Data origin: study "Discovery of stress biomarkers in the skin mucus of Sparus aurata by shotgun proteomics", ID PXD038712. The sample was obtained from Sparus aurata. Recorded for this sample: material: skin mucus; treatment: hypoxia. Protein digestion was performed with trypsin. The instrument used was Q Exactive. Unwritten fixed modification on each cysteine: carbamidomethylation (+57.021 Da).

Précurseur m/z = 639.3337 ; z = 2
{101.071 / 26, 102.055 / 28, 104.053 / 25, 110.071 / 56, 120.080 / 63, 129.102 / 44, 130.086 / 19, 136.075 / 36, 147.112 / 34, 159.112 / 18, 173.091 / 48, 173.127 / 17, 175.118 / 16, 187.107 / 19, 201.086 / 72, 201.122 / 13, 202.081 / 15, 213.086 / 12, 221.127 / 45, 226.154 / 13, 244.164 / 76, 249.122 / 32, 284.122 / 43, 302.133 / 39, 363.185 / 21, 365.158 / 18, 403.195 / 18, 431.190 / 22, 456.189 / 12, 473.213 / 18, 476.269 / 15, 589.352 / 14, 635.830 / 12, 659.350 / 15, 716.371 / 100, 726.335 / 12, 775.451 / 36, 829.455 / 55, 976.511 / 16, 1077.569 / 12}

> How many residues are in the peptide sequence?
12 residues in total.

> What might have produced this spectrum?
#1 AETFIGGMNLPK: 0.99

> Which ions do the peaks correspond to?
147.112	y1
244.164	y2
659.350	y6
716.371	y7
829.455	y8
1077.569	y10
201.086	b2
302.133	b3
129.102	y1-H2O
130.086	y1-NH3
226.154	y2-H2O
284.122	b3-H2O
431.190	b4-H2O
173.091	a2
221.127	internal-TF-CO
249.122	internal-TF
102.055	immonium E
104.053	immonium M
120.080	immonium F

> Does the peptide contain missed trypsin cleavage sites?
It has none.

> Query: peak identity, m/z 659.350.
mz=659.350; ion=y6; description=the last 6 residues (GMNLPK), charge 1+

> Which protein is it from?
Aldo-keto reductase family 7, member A3 (aflatoxin aldehyde reductase) (AKR7L, A0A671W5E6), residues 81 to 92.